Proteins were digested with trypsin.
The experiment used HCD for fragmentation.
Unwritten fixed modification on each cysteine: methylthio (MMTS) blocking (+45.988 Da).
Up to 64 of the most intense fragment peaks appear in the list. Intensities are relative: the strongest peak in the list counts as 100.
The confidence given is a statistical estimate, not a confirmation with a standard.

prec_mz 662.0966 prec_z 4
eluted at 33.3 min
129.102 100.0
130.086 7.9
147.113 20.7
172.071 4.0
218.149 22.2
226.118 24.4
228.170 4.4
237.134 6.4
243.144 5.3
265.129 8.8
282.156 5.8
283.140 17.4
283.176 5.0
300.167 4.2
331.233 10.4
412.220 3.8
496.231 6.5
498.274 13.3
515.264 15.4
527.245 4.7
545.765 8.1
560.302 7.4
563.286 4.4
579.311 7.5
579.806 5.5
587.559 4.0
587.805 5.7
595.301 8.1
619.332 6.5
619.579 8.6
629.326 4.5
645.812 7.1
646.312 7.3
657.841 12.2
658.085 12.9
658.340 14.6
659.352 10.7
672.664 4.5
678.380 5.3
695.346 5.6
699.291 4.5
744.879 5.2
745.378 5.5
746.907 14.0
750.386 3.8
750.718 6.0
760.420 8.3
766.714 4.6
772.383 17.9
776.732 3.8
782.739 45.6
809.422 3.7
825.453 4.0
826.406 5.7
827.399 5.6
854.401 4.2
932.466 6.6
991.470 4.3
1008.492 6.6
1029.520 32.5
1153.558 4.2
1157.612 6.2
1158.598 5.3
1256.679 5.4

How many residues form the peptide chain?
26 residues in total.

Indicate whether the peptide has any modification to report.
No modifications to list.

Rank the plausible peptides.
GNKPGKEDGNGVHVVKPGDTVNDIAK
Confidence: 99%

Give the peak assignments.
147.113 [y1 +K], 218.149 [y2 +A], 331.233 [y3 +I], 560.302 [y5 +ND], 760.420 [y7 +TV], 932.466 [y9 +GD], 1029.520 [y10 +P], 515.264 [y10++], 1157.612 [y11 +K], 579.311 [y11++], 1256.679 [y12 +V], 678.380 [y13++ +V], 746.907 [y14++ +H], 498.274 [y14+++], 750.386 [y22+++], 782.739 [y23+++ +P], 619.332 [y24++++ +K], 172.071 [b2 +GN], 300.167 [b3 +K], 826.406 [b8], 1153.558 [b12], 645.812 [b13++ +H], 695.346 [b14++ +V], 744.879 [b15++ +V], 629.326 [b19+++], 772.383 [b23+++], 129.102 [y1-H2O], 130.086 [y1-NH3], 282.156 [b3-H2O], 283.140 [b3-NH3], 657.841 [p-NH3++++], 228.170 [int. VK], 237.134 [int. VH], 243.144 [int. NK], 283.176 [int. KPG], 412.220 [int. PGKE], 527.245 [int. PGKED], 619.579 [y24++++ 13C], 646.312 [b13++ 13C], 745.378 [b15++ 13C], 750.718 [y22+++ 13C]